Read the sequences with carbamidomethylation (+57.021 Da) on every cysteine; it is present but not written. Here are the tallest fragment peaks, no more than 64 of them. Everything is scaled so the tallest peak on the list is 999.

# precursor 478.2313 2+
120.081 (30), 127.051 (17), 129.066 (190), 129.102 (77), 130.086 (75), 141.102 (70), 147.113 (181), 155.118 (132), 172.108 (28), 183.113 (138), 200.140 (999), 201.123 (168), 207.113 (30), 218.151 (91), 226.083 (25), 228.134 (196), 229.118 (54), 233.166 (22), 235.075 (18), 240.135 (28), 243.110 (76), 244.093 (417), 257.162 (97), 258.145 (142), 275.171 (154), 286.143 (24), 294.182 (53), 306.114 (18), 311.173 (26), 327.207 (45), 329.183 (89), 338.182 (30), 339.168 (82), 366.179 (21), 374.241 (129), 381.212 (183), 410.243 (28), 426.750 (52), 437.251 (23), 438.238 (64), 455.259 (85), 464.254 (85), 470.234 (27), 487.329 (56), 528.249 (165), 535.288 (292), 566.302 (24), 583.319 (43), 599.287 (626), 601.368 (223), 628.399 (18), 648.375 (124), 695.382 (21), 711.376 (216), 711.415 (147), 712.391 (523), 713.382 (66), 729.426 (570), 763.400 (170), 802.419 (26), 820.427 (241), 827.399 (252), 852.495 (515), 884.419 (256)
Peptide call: AGDLAM[+15.9949]SFK
ID confidence: 99%
Other candidates: none close
PTMs: oxidation on M6 | Precursor error: -0.0 ppm | Protein: Cytosolic purine 5'-nucleotidase isoform X1 (LOC113497953, A0A7E5VZ43) | Observed mass: 954.448 Da
Fragment matches: y5 (599.287) | b3 (244.093) | y5-CH4SO (535.288) | y8 (884.419) | y7 (827.399) | y8-CH4SO (820.427) | b2 (129.066) | y3 (381.212) | y1 (147.113) | y7-CH4SO (763.400) | y4 (528.249) | y6-CH4SO (648.375) | y4-CH4SO (464.254) | b4-H2O (339.168) | y1-H2O (129.102) | y1-NH3 (130.086) | y2 (294.182) | immonium F (120.081) | b3-H2O (226.083) | internal AM[+15.9949]S (306.114)

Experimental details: Organisms in this study: Spodoptera frugiperda and Trichoplusia ni. Recorded for this sample: strain: High Five; material: cells; extract: tryptic peptides, high pH reversed-phase prefractionated; method: MaxQuant Andromeda peak list, HCD FTMS. Digestion was done with trypsin. The peak lists were processed by MaxQuant, which moves fragments of known charge to their 1+ m/z.